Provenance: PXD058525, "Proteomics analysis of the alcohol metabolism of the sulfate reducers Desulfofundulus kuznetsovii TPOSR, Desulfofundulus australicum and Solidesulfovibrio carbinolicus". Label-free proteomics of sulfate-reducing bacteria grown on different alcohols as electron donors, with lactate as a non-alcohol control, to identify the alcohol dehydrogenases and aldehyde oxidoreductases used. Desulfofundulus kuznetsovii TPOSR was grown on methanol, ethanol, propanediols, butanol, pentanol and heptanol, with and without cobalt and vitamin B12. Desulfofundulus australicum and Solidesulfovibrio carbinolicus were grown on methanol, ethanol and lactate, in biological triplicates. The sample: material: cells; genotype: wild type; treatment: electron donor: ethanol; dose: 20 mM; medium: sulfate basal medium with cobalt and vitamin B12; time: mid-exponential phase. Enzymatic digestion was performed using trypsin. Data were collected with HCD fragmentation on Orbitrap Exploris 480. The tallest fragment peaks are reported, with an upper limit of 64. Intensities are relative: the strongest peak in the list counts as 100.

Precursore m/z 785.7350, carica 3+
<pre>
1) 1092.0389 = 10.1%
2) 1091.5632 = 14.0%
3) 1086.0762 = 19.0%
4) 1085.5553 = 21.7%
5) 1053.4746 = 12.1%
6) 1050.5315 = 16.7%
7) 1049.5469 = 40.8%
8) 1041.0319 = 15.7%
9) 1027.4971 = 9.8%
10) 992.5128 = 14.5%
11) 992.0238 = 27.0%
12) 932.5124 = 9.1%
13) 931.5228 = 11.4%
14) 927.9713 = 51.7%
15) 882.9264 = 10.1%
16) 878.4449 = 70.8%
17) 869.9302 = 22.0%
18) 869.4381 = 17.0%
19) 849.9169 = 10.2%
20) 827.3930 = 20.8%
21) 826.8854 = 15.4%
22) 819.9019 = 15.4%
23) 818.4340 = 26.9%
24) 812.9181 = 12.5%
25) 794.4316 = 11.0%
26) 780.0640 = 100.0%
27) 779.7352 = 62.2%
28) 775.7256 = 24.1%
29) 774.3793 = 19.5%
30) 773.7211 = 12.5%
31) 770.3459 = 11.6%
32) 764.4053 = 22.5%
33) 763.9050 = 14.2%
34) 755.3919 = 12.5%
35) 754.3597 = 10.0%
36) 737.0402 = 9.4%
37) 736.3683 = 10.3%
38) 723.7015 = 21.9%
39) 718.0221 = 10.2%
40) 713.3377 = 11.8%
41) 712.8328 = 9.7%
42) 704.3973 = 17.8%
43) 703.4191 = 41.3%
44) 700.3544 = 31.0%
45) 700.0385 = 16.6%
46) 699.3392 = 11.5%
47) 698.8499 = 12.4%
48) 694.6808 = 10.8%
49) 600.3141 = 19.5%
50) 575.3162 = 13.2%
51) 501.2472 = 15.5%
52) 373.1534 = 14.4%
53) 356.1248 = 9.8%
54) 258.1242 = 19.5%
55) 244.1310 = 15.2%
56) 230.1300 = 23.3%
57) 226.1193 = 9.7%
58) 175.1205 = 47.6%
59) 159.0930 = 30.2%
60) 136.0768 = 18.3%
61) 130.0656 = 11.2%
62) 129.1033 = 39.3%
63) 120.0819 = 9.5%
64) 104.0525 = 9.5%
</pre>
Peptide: WADKVGGDISIMLLDKASLER, carrying a potassium ion in place of a proton (+37.956 Da) at an undetermined site (prob. 90%)
From protein: Adenylyl-sulfate reductase subunit alpha (aprA, A0A4P6HRV0)
Assigned peaks: 780.0640 parent-NH3^3; 878.4449 y16^2; 779.7352 parent-H2O^3; 927.9713 y17^2; 175.1205 y1; 703.4191 y6; 1049.5469 y19^2; 159.0930 W immonium; 992.0238 y18^2; 818.4340 y7; 230.1300 a2; 869.9302 y16-NH3^2; 723.7015 y20^3; 827.3930 b15^2 iso1; 600.3141 b5; 258.1242 b2; 869.4381 y16-H2O^2; 1041.0319 y19-NH3^2; 501.2472 b4; 826.8854 b15^2; 244.1310 y4-NH3^2; 373.1534 b3; 575.3162 y5; 812.9181 y14-NH3^2; 713.3377 b13^2 iso1; 931.5228 y8; 849.9169 y15^2; 712.8328 b13^2; 104.0525 M immonium